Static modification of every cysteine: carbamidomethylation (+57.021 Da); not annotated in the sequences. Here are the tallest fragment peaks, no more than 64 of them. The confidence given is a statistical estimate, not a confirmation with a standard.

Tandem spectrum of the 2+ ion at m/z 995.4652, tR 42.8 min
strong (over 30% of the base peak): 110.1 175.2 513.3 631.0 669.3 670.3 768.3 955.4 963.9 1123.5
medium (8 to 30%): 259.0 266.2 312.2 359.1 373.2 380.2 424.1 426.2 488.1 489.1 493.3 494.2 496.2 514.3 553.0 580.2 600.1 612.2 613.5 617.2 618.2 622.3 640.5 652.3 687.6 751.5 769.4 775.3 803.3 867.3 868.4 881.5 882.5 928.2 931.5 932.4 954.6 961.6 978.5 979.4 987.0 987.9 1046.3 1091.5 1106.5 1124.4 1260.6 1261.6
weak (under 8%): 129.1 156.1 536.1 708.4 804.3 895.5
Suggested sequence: [Gln->pyro-Glu]-QM[Oxidation]NDEIHQNLVGVSNHR (high)
Chemical formula: C81H128N28O29S
Monoisotopic mass: 1988.9123 Da
Cleavages seen: 14 of 16
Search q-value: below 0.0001
Order taken from the database: Q1-M2, Q8-N9
Peaks accounted for: 175.2 [y1 +R], 312.2 [y2 +H], 426.2 [y3 +N], 513.3 [y4 +S], 612.2 [y5 +V], 669.3 [y6 +G], 768.3 [y7 +V], 881.5 [y8 +L], 1123.5 [y10 +QN], 1260.6 [y11 +H], 631.0 [y11++], 687.6 [y12++ +I], 259.0 [b2 +[Gln->pyro-Glu]-QM[Oxidation]], 373.2 [b3 +N], 488.1 [b4 +D], 617.2 [b5 +E], 867.3 [b7 +IH], 496.2 [y4-NH3], 1106.5 [y10-NH3], 600.1 [b5-NH3], 1091.5 [b9-H2O], 110.1 [imm(H)], 489.1 [b4 M+1], 618.2 [b5 M+1], 769.4 [y7 M+1], 1124.4 [y10 M+1]

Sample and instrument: Taxon: Salmonella phage SPN3US. Sample conditions: material: cells; medium: M9CA medium with glucose. The digest was prepared with trypsin. Instrument of acquisition: Orbitrap Fusion Lumos. Fragment m/z values are accurate only to about 0.5.